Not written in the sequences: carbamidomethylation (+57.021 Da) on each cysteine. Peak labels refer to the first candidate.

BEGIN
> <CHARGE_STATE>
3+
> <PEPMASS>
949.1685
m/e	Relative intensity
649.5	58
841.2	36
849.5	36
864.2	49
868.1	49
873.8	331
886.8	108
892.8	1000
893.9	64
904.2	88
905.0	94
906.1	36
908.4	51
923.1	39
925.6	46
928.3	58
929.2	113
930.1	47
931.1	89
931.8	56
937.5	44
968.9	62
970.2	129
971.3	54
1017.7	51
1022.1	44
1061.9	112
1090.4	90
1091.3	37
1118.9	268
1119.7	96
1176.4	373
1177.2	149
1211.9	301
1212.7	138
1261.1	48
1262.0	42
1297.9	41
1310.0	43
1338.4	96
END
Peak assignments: y9+ at 908.4 | y13+ at 1297.9 | y18++ at 905.0 | y19++ at 968.9 | y20++ at 1061.9 | y21++ at 1090.4 | y22++ at 1118.9 | y23++ at 1176.4 | y24++ at 1211.9 | y25++ at 1261.1 | y26++ at 1310.0 | y26+++ at 873.8 | y27++ at 1338.4 | y27+++ at 892.8 | y27-H2O+++ or y27-NH3+++ at 886.8
Leading candidate: AVGPVADGGWQVQALVGGFQHALAIAANK
How sure: 90%
Calculated monoisotopic mass: 2844.5035 Da
From protein: Sulfotransferase domain-containing protein (CHLRE_16g660390v5, A0A2K3CTH1)
Protein's organism: Chlamydomonas reinhardtii
Stretches of unproven order: A1-V2, V12-V16, G17-Q20, H21-K29

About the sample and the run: Sample organism: Chlamydomonas reinhardtii. Recorded for this sample: run type: fraction series; strain: UTEX 2337 (cell wall-less); material: whole cells; extract: nuclear extract (CelLytic PN kit); method: size exclusion fractionation (BioSep-SEC-s4000), Orbitrap Fusion; fraction: 34. The protease here was trypsin. Low-resolution MS/MS; allow 0.5 m/z on fragment masses.